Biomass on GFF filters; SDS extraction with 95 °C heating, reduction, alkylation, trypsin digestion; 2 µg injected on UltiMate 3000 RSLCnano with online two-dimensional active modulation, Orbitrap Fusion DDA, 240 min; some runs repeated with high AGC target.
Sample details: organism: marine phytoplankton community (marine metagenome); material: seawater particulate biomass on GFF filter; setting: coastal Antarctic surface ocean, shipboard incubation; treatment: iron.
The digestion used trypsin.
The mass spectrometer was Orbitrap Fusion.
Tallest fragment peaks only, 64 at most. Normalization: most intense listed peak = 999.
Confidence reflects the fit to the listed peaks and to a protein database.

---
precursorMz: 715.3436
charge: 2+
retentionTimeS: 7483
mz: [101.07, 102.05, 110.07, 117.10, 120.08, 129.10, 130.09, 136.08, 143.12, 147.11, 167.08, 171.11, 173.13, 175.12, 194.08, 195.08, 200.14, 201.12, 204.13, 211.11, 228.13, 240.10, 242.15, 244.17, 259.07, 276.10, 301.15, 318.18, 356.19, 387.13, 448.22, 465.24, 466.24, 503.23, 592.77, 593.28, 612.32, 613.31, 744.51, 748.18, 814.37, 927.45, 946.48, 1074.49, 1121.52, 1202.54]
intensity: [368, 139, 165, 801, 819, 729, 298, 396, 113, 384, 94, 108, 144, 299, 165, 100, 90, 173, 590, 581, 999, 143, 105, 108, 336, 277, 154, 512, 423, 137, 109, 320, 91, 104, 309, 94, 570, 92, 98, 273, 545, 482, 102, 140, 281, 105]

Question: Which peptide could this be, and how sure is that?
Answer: VQQMISDYFNGK
Conf.: almost certain

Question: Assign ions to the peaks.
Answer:
147.11 y1+
204.13 y2+
318.18 y3+
465.24 y4+
1074.49 y9+
1202.54 y10+
228.13 b2+
356.19 b3+
129.10 y1-H2O+
130.09 y1-NH3+
301.15 y3-NH3+
448.22 y4-NH3+
592.77 y10-H2O++
211.11 b2-NH3+
200.14 a2+
173.13 internal IS-CO
201.12 internal IS
101.07 imm(Q)
120.08 imm(F)
136.08 imm(Y)

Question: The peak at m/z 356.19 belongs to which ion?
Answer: Ion: b3+. m/z: 356.19. Corresponds to the first 3 residues (VQQ), charge 1+.

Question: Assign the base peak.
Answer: At m/z 228.13: b2+, corresponding to the first 2 residues (VQ), charge 1+.

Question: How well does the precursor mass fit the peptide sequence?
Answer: Expected m/z 715.3427; deviation +1.3 ppm.

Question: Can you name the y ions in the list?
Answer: y1, y2, y3, y4, y9 and y10.